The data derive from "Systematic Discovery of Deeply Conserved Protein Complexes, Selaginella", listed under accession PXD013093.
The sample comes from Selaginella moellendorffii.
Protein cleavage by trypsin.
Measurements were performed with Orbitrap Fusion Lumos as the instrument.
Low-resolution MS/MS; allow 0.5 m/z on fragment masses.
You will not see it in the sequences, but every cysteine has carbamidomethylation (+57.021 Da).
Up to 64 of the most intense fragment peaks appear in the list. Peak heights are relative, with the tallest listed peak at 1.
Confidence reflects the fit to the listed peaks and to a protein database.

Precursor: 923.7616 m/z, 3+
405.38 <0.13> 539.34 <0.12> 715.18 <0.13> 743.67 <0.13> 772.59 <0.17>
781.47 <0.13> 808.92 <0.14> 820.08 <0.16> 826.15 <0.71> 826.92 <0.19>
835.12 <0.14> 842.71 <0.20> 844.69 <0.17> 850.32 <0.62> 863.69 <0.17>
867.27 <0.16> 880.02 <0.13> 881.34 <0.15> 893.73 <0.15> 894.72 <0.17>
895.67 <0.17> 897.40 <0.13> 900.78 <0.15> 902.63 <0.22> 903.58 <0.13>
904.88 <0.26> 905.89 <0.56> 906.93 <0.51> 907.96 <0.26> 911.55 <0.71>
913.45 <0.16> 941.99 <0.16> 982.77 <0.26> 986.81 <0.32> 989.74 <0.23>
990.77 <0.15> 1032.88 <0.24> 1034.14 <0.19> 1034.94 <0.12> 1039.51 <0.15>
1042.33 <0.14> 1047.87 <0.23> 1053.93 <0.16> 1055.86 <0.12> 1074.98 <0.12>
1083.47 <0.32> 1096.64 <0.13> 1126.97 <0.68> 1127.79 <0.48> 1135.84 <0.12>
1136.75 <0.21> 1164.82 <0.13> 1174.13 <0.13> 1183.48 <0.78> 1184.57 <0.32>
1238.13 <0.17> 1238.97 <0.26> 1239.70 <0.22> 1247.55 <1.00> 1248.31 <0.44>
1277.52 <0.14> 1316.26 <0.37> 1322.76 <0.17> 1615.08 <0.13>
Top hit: YIQLSTVDNHEFWFM[Oxidation]GFVNYDK
Estimated confidence: firm
Alternatives: none
PTMs: oxidation on M15; Chemical formula: C130H177N29O37S; Calculated monoisotopic mass: 2768.2581 Da; Measured neutral mass: 2768.263 Da; Order taken from the database: Y1-I2, V7-F12, G16-V18, N19-K22
What each peak is:
- b3, 405.38
- y4, 539.34
- y7, 842.71
- b8-H2O, 902.63
- b8-H2O isotope, 903.58
- y8, 989.74
- y8 isotope, 990.77
- y16++, 1032.88
- y17++, 1083.47
- y18++, 1126.97
- y9, 1136.75
- y19++, 1183.48
- y20++, 1247.55
- y10, 1322.76